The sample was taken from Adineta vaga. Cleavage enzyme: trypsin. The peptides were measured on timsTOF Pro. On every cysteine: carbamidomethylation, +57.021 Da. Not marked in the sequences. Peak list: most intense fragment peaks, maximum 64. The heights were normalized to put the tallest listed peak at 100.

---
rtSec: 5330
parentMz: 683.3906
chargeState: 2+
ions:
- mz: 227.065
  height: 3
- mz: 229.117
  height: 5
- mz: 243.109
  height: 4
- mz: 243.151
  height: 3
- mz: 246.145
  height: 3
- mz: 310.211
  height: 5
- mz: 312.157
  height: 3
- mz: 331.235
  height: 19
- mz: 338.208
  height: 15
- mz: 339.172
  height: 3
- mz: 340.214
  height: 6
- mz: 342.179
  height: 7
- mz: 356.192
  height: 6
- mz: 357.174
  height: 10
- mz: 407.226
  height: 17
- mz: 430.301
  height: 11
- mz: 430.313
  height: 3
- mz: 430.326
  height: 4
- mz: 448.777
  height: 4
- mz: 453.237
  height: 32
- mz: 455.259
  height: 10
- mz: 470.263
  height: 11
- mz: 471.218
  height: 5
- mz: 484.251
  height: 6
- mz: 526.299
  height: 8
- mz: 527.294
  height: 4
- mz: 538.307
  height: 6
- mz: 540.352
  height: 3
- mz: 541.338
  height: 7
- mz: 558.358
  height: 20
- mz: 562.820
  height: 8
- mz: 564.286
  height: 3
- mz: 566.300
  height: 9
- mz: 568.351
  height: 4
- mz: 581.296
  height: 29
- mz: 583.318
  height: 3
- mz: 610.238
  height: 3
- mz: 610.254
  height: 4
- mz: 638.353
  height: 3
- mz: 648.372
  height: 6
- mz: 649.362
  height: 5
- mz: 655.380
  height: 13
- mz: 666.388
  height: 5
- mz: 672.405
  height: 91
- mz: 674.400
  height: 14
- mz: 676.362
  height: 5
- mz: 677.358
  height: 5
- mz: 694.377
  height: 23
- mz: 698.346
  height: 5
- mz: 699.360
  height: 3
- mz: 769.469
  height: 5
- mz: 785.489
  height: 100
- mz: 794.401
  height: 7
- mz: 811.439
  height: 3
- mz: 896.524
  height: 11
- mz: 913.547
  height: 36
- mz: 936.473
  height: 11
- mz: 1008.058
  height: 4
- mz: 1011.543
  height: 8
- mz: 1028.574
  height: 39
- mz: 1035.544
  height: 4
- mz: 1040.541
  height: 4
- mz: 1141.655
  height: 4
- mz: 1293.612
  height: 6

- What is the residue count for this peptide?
  Number of residues: 12.

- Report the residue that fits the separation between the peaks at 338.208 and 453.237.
  Observed 115.029, residue mass 115.027, matched to aspartate (D).

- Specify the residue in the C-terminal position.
  Lysine (K).

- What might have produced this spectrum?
  * [-17.0265]-QILDQINQVLAK, probability 0.99

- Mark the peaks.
  internal-LD = 229.117, internal-NQ = 243.109, a3 = 310.211, y3 = 331.235, b3 = 338.208, internal-NQV = 342.179, internal-QIN = 356.192, internal-LDQ = 357.174, y4 = 430.301, b4 = 453.237, internal-INQV = 455.259, internal-ILDQ = 470.263, internal-DQIN = 471.218, internal-QINQ = 484.251, y5-NH3 = 541.338, y5 = 558.358, y10-NH3++ = 562.820, b5 = 581.296, y6-NH3 = 655.380, y6 = 672.405, b6-H2O = 676.362, b6-NH3 = 677.358, b6 = 694.377, y7 = 785.489, y8-NH3 = 896.524, y8 = 913.547, b8 = 936.473, y9-NH3 = 1011.543, y9 = 1028.574, b9 = 1035.544, y10 = 1141.655